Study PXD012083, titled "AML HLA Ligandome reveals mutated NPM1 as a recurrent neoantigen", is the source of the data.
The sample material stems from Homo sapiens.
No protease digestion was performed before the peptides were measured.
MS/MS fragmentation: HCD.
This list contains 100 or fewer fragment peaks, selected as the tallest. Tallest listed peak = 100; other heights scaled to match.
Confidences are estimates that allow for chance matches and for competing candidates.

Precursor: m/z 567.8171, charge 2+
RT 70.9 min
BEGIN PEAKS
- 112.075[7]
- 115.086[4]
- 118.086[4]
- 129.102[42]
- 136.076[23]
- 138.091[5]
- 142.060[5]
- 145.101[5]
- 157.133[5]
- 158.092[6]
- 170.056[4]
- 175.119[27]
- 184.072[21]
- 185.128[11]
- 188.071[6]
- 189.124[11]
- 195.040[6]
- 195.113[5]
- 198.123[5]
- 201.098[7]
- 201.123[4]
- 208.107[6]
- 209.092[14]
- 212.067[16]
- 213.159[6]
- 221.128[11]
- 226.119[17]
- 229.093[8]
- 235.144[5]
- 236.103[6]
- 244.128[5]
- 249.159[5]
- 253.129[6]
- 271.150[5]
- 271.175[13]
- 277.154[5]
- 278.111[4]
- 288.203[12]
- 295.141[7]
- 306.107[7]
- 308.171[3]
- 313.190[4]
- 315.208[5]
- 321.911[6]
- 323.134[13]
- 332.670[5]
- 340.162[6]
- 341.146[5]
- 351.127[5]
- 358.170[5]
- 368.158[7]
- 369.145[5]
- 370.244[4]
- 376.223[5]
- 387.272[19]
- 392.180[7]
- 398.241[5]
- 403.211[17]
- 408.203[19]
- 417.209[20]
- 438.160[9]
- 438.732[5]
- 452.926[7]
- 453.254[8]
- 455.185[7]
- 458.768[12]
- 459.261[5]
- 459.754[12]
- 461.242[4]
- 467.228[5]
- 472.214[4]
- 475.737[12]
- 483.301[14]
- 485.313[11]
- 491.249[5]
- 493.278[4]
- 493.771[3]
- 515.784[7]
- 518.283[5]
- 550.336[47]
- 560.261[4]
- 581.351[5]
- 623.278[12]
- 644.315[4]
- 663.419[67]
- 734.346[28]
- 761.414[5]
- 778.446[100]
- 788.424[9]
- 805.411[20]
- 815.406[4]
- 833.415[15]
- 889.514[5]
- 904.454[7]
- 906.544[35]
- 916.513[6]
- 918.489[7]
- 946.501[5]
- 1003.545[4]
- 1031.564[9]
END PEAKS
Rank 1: NNKDLYVLR - 99%
Modifications: none; Monoisotopic mass: 1133.6193 Da; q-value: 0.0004; From protein: Proteasome inhibitor PI31 subunit (PSMF1, Q92530); Residues: 60-68; Species: Homo sapiens; Neutral mass: 1133.620 Da; Residues whose order the peaks leave open: none
Annotated peaks:
175.12 y(1) +R
288.20 y(2) +L
387.27 y(3) +V
550.34 y(4) +Y
663.42 y(5) +L
778.45 y(6) +D
906.54 y(7) +K
229.09 b(2) +NN
472.21 b(4) +KD
158.09 y(1)-NH3
271.18 y(2)-NH3
370.24 y(3)-NH3
761.41 y(6)-NH3
889.51 y(7)-NH3
212.07 b(2)-NH3
340.16 b(3)-NH3
455.19 b(4)-NH3
201.10 a(2)
358.17 internal-NKD
376.22 internal-LYV
392.18 internal-DLY
491.25 internal-DLYV
136.08 imm Y